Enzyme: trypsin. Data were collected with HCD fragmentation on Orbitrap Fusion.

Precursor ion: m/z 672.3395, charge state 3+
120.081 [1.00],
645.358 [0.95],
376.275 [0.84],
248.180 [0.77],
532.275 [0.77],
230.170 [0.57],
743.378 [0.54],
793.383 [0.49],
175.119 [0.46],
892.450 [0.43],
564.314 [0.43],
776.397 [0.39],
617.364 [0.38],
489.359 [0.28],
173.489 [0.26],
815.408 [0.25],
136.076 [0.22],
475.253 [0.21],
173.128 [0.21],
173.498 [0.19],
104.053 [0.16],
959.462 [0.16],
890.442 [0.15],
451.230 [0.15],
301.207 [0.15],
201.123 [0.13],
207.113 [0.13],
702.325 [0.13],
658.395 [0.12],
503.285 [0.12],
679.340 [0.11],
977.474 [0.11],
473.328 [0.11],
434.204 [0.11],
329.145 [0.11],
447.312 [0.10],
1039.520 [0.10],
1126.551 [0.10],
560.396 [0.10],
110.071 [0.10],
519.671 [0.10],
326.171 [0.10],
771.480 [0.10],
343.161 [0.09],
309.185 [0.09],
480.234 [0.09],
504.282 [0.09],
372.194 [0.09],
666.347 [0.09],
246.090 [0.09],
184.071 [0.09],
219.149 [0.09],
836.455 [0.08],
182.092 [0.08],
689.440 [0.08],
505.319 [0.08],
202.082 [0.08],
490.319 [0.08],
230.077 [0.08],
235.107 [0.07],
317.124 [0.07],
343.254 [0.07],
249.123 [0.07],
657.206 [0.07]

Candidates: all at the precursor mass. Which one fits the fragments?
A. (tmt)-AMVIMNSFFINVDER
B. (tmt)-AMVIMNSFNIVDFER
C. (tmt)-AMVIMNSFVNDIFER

Option: C; peptide: (tmt)-AMVIMNSFVNDIFER.

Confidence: 0.90
Identified fragments: 104.05 [imm(M)]; 120.08 [imm(F)]; 175.12 [y(1)]; 230.17 [tag ion]; 301.21 [b(1)]; 329.15 [internal VND]; 343.16 [internal NDI]; 434.20 [y(3)-NH3]; 451.23 [y(3)]; 564.31 [y(4)]; 666.35 [precursor-H2O³⁺]; 679.34 [y(5)]; 793.38 [y(6)]; 892.45 [y(7)]; 1039.52 [y(8)]; 1126.55 [y(9)]